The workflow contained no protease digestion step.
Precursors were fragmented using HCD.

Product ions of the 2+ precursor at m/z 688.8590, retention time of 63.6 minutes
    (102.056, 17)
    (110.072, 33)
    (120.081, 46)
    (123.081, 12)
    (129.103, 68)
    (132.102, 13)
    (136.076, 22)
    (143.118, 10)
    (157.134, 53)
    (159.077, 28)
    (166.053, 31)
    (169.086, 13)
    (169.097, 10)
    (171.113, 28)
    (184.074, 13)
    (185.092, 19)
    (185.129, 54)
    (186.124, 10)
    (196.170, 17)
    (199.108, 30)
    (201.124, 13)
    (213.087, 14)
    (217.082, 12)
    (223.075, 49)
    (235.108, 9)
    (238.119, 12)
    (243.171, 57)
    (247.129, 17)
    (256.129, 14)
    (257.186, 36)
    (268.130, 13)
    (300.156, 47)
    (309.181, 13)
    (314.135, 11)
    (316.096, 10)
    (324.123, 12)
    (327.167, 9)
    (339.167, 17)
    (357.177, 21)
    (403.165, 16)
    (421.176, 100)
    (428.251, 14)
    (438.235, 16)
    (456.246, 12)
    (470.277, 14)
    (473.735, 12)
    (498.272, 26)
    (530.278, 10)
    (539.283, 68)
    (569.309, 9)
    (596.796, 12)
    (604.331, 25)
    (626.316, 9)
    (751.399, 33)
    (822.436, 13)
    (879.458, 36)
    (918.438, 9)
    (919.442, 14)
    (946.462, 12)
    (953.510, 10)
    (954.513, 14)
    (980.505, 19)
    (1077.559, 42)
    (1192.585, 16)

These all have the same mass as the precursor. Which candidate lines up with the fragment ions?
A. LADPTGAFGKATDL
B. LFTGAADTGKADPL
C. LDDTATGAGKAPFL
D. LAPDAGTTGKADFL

Select A (LADPTGAFGKATDL). b and y ions matched to peaks: 14 for A, 1 for B, 1 for C and 7 for D.

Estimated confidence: confident, 99%
Labelled peaks: imm(F) at 120.081, y1 at 132.102, a2 at 157.134, b2 at 185.129, y2 at 247.129, b3 at 300.156, int. DPT at 314.135, int. PTGA at 327.167, y5-NH3 at 530.278, y11^2+ at 539.283, y12^2+ at 596.796, y6 at 604.331, b7 at 626.316, y7 at 751.399, y8 at 822.436, y9 at 879.458, y10 at 980.505, y11 at 1077.559, y12 at 1192.585
Further peaks fit a co-eluting peptide: APSTVPFGPVPTGM[+15.9949] [z=2] - y1 at 166.053, b2 at 169.097, y2 at 223.075, b3 at 256.129, y3 at 324.123, b4 at 357.177, y4 at 421.176, b5 at 456.246, y9 at 918.438, b10 at 953.510